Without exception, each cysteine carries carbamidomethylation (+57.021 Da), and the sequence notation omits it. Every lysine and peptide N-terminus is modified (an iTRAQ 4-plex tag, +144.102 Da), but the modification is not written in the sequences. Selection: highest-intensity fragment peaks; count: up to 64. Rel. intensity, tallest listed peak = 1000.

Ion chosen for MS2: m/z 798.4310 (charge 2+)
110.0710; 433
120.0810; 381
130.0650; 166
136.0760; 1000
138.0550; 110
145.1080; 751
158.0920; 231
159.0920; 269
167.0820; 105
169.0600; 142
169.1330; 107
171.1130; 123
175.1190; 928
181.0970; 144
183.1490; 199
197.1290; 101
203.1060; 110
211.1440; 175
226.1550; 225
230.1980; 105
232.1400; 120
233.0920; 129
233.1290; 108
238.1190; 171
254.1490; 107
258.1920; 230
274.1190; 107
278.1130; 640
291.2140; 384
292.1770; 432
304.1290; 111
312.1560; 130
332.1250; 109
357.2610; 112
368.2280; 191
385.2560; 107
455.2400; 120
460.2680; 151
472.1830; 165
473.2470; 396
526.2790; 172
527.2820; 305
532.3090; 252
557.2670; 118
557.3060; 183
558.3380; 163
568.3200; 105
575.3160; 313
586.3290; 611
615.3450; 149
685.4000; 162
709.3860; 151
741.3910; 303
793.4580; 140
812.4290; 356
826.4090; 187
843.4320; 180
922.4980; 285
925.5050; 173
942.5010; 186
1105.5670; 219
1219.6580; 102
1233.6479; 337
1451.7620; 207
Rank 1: FAPVDESITFIGR
Probability correct: 99%
Formula: C71[13C]3H114N17[15N]O21
Calculated monoisotopic mass: 1594.8477 Da
Intensity explained: 25%
Cleavages seen: 7 of 12
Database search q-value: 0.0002
Protein: WASH complex subunit 5 (Washc5, Q8C2E7)
Residues: 811-823
Measured neutral mass: 1594.847 Da
Fragment matches:
120.0810 → imm F
145.1080 → intact tag
158.0920 → y1-NH3
175.1190 → y1
232.1400 → y2
292.1770 → b1
460.2680 → b3
793.4580 → y7
922.4980 → y8
1233.6479 → y11

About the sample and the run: Sample from Mus musculus. Sample conditions: material: sperm; itraq mix: Cmtm4 knockout and wild type. Proteins were digested with trypsin. The data come from Q Exactive.